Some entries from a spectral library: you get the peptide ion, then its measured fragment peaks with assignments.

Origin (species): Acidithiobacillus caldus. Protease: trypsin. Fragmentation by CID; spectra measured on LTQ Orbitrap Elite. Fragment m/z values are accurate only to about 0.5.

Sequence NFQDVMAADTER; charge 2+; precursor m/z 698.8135
315.1 9
322.1 14
323.2 12
407.3 8
497.8 8
505.2 7 b4
511.3 11
512.3 9
520.2 18 y4
525.2 9
526.2 7
554.2 14
570.5 9
587.1 7 b5-NH3
591.2 18 y5
592.3 7 y5 13C
599.3 11
600.4 8
604.3 13 b5
605.8 12
608.0 7
610.3 14
611.4 15
620.3 11
624.8 8
631.3 15
634.1 13
635.1 21
639.3 7
640.2 8
646.6 7
648.4 33
649.3 19
662.3 26 y6
663.3 9 y6 13C
667.4 17
668.3 12
669.4 34
670.2 11
676.9 11
680.3 52
681.3 29
682.2 11
683.7 9
686.4 20
687.3 10
688.7 14
689.5 100 p-H2O++
690.5 13
728.4 20
729.4 9
735.5 7
769.4 8
785.4 23
786.4 16
793.3 40 y7
831.4 10
877.5 7 b8
884.5 23
885.5 10
892.4 9 y8
1007.4 15 y9
1135.5 13 y10
1198.7 7
Confidence: 0.99

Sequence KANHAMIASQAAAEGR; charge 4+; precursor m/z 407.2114
175.2 15 y1
200.1 11 b2
207.1 29
235.2 34
252.2 11
263.2 14
272.2 33
288.0 10
302.9 15
304.2 28
313.2 12
317.3 10
345.6 12
346.2 11
350.1 12
355.7 39
358.1 17
361.3 22 y3
362.2 16
363.2 10
364.1 22
372.1 24
375.3 67
376.2 13
378.0 13
382.4 14
385.3 16
386.1 10
387.2 30
389.1 29
390.1 11
392.4 13
393.3 15
394.4 10
395.2 37 y8++
396.1 22
397.5 26
398.2 27
398.9 53
400.9 95
421.0 10
422.7 26
431.3 14
432.3 50 y4
458.5 83
459.6 12
467.3 14
472.7 11
477.7 100
478.6 31
479.8 37
500.3 24
503.3 25 y5
518.1 12
522.7 27
526.8 36 b10++
531.3 10
541.4 28
542.4 12
562.4 63 b11++
579.4 58
597.9 18 b12++
613.4 30
614.4 13
Confidence: 0.98